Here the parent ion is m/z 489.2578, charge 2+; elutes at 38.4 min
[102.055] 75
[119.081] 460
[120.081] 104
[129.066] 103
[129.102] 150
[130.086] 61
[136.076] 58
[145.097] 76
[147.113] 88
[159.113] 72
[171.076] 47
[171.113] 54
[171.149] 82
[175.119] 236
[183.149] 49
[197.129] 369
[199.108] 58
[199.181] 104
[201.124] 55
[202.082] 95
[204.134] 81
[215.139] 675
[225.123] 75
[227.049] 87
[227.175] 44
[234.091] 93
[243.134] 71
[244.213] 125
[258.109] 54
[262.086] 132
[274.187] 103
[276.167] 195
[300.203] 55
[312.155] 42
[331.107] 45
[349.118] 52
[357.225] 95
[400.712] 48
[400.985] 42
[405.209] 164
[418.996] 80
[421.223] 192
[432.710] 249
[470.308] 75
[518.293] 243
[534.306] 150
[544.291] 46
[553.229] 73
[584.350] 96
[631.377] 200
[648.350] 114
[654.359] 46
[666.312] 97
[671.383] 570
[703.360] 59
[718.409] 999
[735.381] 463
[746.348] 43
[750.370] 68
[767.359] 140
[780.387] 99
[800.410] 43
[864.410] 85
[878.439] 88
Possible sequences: {"EISNIM[Oxidation]VR": "very high, 99%"}
Modified residues: oxidation on M6
Formula: C40H72N12O14S
Precursor mass error: -0.1 ppm
Matched intensity: 34%
Bonds covered: 6 of 7
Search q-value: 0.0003
Taxon: Entamoeba histolytica
Order not shown by the fragments: E1-I2
Fragment assignments:
[102.055] 75 a1
[119.081] 460 unassigned
[120.081] 104 unassigned
[129.066] 103 unassigned
[129.102] 150 unassigned
[130.086] 61 unassigned
[136.076] 58 unassigned
[145.097] 76 unassigned
[147.113] 88 unassigned
[159.113] 72 unassigned
[171.076] 47 unassigned
[171.113] 54 unassigned
[171.149] 82 unassigned
[175.119] 236 y1
[183.149] 49 unassigned
[197.129] 369 unassigned
[199.108] 58 unassigned
[199.181] 104 unassigned
[201.124] 55 unassigned
[202.082] 95 unassigned
[204.134] 81 unassigned
[215.139] 675 a2
[225.123] 75 b2-H2O
[227.049] 87 unassigned
[227.175] 44 unassigned
[234.091] 93 unassigned
[243.134] 71 b2
[244.213] 125 unassigned
[258.109] 54 unassigned
[262.086] 132 unassigned
[274.187] 103 y2
[276.167] 195 unassigned
[300.203] 55 unassigned
[312.155] 42 b3-H2O
[331.107] 45 unassigned
[349.118] 52 unassigned
[357.225] 95 y3-CH4SO
[400.712] 48 unassigned
[400.985] 42 unassigned
[405.209] 164 unassigned
[418.996] 80 unassigned
[421.223] 192 y3
[432.710] 249 unassigned
[470.308] 75 y4-CH4SO
[518.293] 243 unassigned
[534.306] 150 y4
[544.291] 46 unassigned
[553.229] 73 unassigned
[584.350] 96 y5-CH4SO
[631.377] 200 unassigned
[648.350] 114 y5
[654.359] 46 unassigned
[666.312] 97 unassigned
[671.383] 570 y6-CH4SO
[703.360] 59 unassigned
[718.409] 999 unassigned
[735.381] 463 y6
[746.348] 43 unassigned
[750.370] 68 unassigned
[767.359] 140 unassigned
[780.387] 99 unassigned
[800.410] 43 unassigned
[864.410] 85 unassigned
[878.439] 88 unassigned
Likely interfering peptide: TC[Carbamidomethyl]SLIETR, 2+, precursor 490.25. Ions: 262.086 is b2, 276.167 is y2, 349.118 is b3, 405.209 is y3, 518.293 is y4, 631.377 is y5, 718.409 is y6, 878.439 is y7

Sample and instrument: Taxon: Entamoeba histolytica HM-1:IMSS. Recorded for this sample: strain: HM-1:IMSS; material: trophozoites; genotype: HA-EhRacM overexpression; treatment: DSP crosslinking; medium: BIS medium; extract: anti-HA co-immunoprecipitation eluate. Proteolysis: trypsin. For these measurements the instrument was Orbitrap Fusion Lumos.